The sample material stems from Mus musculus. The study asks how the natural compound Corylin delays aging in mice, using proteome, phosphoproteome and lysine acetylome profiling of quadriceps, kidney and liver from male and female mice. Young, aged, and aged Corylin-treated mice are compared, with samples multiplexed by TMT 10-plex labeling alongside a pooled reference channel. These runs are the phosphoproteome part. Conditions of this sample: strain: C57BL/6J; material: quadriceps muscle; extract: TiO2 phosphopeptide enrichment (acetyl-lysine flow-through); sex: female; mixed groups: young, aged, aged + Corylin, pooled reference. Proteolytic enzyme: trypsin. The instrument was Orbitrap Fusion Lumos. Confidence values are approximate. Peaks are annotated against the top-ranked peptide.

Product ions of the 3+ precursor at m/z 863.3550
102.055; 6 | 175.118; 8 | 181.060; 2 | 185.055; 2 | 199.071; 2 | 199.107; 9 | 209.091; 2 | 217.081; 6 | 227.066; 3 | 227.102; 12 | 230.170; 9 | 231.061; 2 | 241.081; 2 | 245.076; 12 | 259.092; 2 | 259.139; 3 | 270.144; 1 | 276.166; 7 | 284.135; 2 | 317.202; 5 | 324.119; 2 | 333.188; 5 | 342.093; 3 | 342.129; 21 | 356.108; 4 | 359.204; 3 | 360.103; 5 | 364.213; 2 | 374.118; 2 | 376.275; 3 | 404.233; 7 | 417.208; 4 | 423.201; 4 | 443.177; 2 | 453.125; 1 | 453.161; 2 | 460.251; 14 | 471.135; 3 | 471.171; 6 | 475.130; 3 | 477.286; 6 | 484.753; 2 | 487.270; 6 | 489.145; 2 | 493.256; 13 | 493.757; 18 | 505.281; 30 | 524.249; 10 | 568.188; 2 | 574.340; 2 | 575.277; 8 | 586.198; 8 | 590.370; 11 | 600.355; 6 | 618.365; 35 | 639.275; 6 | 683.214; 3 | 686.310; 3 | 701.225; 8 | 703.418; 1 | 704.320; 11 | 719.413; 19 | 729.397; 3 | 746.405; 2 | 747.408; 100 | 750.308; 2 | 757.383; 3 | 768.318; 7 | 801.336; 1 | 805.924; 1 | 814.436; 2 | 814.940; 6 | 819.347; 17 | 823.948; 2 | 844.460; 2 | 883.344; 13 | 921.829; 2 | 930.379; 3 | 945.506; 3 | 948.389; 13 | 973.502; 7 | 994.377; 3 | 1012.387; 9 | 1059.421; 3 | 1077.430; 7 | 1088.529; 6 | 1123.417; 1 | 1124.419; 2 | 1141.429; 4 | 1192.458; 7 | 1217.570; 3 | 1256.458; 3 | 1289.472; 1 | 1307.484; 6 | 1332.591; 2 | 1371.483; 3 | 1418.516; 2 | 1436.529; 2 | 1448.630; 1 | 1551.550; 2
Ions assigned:
175.12 y(1) +R
276.17 y(2) +T
423.20 y(3) +M(+15.99)
524.25 y(4) +T
639.28 y(5) +D
768.32 y(6) +E
883.34 y(7) +D
1012.39 y(8) +E
1141.43 y(9) +E
1256.46 y(10) +D
1371.48 y(11) +D
317.20 b(1) +(+229.16)-S
404.23 b(2) +S
505.28 b(3) +T
618.37 b(4) +L
747.41 b(5) +E
844.46 b(6) +P
973.50 b(7) +E
1088.53 b(8) +D
1217.57 b(9) +E
1332.59 b(10) +D
259.14 y(2)-17
359.20 y(3)-64
460.25 y(4)-64
575.28 y(5)-64
704.32 y(6)-64
750.31 y(6)-18
819.35 y(7)-64
948.39 y(8)-64
994.38 y(8)-18
1077.43 y(9)-64
1123.42 y(9)-18
1192.46 y(10)-64
1307.48 y(11)-64
1436.53 y(12)-64
1551.55 y(13)-64
487.27 b(3)-18
600.36 b(4)-18
729.40 b(5)-18
477.29 a(3)
590.37 a(4)
719.41 a(5)
945.51 a(7)
199.07 int DT-18
199.11 int EP-28
209.09 int EP-18
217.08 int DT
227.07 int ED-18
227.10 int EP
231.06 int DD
241.08 int EE-18
245.08 int ED
259.09 int EE
324.12 int PED-18
342.09 int DED-18
342.13 int PED
356.11 int EDE-18
360.10 int DED
374.12 int EDE
471.17 int EPED
475.13 int DEDD
489.15 int EDED
586.20 int PEDED
701.23 int PEDEDD
102.06 imm. E
230.17 intact tag
1124.42 y(9)-18 isotope
Candidate peptides:
* (+229.16)-SSTLEPEDEDDEEDEDTM(+15.99)TR: 99%
Chemical formula: C98[13C]4H159N24[15N]O51S
Explained intensity: 84%
Cleavages seen: 19 of 19
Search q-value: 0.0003
Taxon: Mus musculus
Precursor neutral mass: 2587.043 Da
Order not fixed by the main ion series: none